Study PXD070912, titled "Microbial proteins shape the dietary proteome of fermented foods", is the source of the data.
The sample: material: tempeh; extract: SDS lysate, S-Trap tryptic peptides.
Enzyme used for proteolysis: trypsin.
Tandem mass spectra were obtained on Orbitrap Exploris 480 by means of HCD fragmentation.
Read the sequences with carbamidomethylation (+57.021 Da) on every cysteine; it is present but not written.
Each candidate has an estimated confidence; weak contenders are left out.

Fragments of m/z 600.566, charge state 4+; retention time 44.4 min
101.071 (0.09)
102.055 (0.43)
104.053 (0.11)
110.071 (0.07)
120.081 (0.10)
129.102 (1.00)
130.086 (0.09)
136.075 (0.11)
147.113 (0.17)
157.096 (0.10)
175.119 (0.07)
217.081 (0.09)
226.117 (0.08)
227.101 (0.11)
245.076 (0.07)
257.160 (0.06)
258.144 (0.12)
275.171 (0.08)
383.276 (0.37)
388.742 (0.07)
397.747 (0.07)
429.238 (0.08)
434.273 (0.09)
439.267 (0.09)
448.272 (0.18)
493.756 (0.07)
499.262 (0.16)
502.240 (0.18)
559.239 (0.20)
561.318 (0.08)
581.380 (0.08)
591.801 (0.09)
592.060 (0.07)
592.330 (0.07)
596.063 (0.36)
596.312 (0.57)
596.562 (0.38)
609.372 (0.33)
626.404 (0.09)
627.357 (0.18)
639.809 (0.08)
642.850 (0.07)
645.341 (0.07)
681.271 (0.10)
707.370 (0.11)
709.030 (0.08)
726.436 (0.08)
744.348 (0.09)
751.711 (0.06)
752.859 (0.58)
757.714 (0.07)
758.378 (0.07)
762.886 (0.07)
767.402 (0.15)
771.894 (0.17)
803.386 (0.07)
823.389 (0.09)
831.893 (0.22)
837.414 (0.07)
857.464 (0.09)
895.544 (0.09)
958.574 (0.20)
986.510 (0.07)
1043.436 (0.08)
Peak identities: 101.07 (imm. Q); 102.06 (imm. E); 104.05 (imm. M); 110.07 (imm. H); 129.10 (y1-H2O); 130.09 (y1-NH3); 136.08 (imm. Y); 147.11 (y1); 227.10 (PE internal); 257.16 (y2-H2O); 258.14 (y2-NH3); 275.17 (y2); 383.28 (b3); 388.74 (b7-H2O^2+); 397.75 (b7^2+); 429.24 (y7^2+); 439.27 (b8-H2O^2+); 448.27 (b8^2+); 493.76 (y8^2+); 499.26 (y4); 502.24 (y12^3+); 561.32 (b10^2+); 581.38 (a5); 596.06 (p-H2O^4+); 596.31 (p-NH3^4+); 596.56 (p-NH3^4+ isotope); 609.37 (b5); 627.36 (y5); 639.81 (y10^2+); 642.85 (b11^2+); 707.37 (b12^2+); 709.03 (b18^3+); 744.35 (y12-NH3^2+); 751.71 (b19^3+); 752.86 (y12^2+); 762.89 (b13-H2O^2+); 771.89 (b13^2+); 803.39 (y13^2+); 831.89 (y14^2+); 837.41 (b14^2+); 857.46 (y7); 986.51 (y8)
Interpretation: RLLPEKGTPEYEEMVKSHQK (0.99)
Molecular formula: C105H171N29O33S
Intensity explained: 78%
Bond coverage: 14 of 19
Neutral mass: 2398.235 Da
Residues the ladder does not order: R1-L3, P4-E5, P9-E10, S17-H18